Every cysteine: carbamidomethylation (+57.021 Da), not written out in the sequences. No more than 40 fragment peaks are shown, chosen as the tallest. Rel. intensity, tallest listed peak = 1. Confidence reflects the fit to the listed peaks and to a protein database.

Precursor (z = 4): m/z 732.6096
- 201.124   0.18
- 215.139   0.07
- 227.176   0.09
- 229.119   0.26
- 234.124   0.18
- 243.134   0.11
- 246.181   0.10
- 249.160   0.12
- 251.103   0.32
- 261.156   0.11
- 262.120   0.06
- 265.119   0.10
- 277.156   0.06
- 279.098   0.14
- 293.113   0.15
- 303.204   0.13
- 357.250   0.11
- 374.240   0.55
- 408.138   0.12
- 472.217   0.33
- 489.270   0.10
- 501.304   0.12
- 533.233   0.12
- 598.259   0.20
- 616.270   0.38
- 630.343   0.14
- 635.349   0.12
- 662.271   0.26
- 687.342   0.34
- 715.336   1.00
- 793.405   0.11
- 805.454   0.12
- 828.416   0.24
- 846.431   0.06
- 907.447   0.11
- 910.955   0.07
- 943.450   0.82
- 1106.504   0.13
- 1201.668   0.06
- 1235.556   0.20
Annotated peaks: 246.18 = y2; 303.20 = y3; 374.24 = y4; 489.27 = y5; 846.43 = y15(2+); 910.96 = y16(2+); 472.22 = b4; 265.12 = b5(2+); 616.27 = b6; 715.34 = b7; 828.42 = b8; 943.45 = b9; 1106.50 = b10; 1235.56 = b11; 598.26 = b6-18; 687.34 = a7; 201.12 = int(ID-28); 215.14 = int(EL-28); 227.18 = int(LI); 229.12 = int(ID); 243.13 = int(EL); 249.16 = int(LY-28); 251.10 = int(DY-28); 277.16 = int(LY); 279.10 = int(DY); 293.11 = int(YE); 408.14 = int(DYE)
Possible peptides:
* RAEDGSVIDYELIDQDARDLYDAGVK picked at isotope +1 0.90
Elemental formula: C125H196N34O47; Calculated monoisotopic mass: 2925.3992 Da; From protein: Annexin A2 (ANXA2, P07355); Species: Homo sapiens; Measured neutral mass: 2926.409 Da (M+1 peak)

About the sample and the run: The sample material stems from Homo sapiens. The enzyme used for digestion was trypsin. Fragmentation technique: HCD.